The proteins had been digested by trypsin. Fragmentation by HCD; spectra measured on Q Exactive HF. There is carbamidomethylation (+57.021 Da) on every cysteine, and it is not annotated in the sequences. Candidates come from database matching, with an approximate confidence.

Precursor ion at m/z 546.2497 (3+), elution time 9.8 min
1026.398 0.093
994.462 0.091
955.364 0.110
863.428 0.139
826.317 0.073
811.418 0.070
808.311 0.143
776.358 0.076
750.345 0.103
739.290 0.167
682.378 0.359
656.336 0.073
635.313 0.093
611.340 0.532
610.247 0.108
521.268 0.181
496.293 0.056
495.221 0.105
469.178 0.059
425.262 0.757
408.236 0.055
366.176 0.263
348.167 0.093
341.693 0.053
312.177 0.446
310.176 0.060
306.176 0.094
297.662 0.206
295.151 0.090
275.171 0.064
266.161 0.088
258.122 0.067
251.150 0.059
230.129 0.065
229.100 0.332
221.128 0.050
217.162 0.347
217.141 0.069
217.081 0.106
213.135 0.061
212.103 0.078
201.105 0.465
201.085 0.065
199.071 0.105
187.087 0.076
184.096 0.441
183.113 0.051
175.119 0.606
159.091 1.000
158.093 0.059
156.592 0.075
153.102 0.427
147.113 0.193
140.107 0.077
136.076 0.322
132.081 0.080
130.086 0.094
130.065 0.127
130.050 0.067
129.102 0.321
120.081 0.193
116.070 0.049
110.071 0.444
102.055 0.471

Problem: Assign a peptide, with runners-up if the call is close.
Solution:
- K[+100.0160]HEDESEAWLHR (prob. 0.99)

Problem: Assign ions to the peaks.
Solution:
* 175.119 = y(1)
* 312.177 = y(2)
* 156.592 = y(2)^2+
* 425.262 = y(3)
* 213.135 = y(3)^2+
* 611.340 = y(4)
* 306.176 = y(4)^2+
* 682.378 = y(5)
* 341.693 = y(5)^2+
* 811.418 = y(6)
* 366.176 = b(2)
* 495.221 = b(3)
* 610.247 = b(4)
* 739.290 = b(5)
* 826.317 = b(6)
* 955.364 = b(7)
* 1026.398 = b(8)
* 158.093 = y(1)-NH3
* 295.151 = y(2)-NH3
* 408.236 = y(3)-NH3
* 297.662 = y(4)-NH3^2+
* 348.167 = b(2)-H2O
* 808.311 = b(6)-H2O
* 469.178 = b(7)-H2O^2+
* 199.071 = ES-H2O internal
* 201.085 = EA internal
* 217.081 = ES internal
* 230.129 = AW-CO internal
* 251.150 = LH internal
* 258.122 = AW internal
* 102.055 = imm. E
* 110.071 = imm. H
* 159.091 = imm. W

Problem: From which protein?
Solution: A-type potassium channel modulatory protein DPP6 (Dpp6, Q9Z218), residues 360 to 371.

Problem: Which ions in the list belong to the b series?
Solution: b2, b3, b4, b5, b6, b7 and b8.